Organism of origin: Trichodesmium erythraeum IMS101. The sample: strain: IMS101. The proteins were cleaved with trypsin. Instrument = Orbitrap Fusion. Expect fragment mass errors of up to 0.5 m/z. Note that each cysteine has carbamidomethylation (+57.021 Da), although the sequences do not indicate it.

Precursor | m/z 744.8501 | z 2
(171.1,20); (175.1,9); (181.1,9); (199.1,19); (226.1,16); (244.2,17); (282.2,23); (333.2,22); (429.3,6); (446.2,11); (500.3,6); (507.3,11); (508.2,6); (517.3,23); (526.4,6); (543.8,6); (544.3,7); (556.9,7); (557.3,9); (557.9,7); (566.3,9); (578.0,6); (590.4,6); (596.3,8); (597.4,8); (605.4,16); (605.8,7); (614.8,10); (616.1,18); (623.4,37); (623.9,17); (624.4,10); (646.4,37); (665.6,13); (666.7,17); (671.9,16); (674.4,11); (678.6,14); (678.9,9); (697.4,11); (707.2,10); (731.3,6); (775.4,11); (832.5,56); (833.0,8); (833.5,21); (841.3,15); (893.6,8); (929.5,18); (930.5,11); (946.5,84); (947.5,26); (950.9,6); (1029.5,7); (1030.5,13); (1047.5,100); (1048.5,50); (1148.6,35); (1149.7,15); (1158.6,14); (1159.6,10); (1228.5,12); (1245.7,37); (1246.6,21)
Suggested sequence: ENPTTNGEEALASR
Assignment confidence: 99%
Mods: none
Calculated monoisotopic mass: 1487.6852 Da
Mass error: +0.3 ppm
Measured neutral mass: 1487.686 Da
Annotated peaks:
175.1  y1
226.1  b2-H2O
244.2  b2
333.2  y3
429.3  y4-NH3
446.2  y4
500.3  y5-NH3
517.3  y5
526.4  b5-NH3
623.4  y12(2+)
646.4  y6
775.4  y7
832.5  y8
929.5  y9-NH3
930.5  y9-NH3 M+1
946.5  y9
947.5  y9 M+1
1029.5  y10-H2O
1030.5  y10-NH3
1047.5  y10
1048.5  y10 M+1
1148.6  y11
1149.7  y11 M+1
1245.7  y12
1246.6  y12 M+1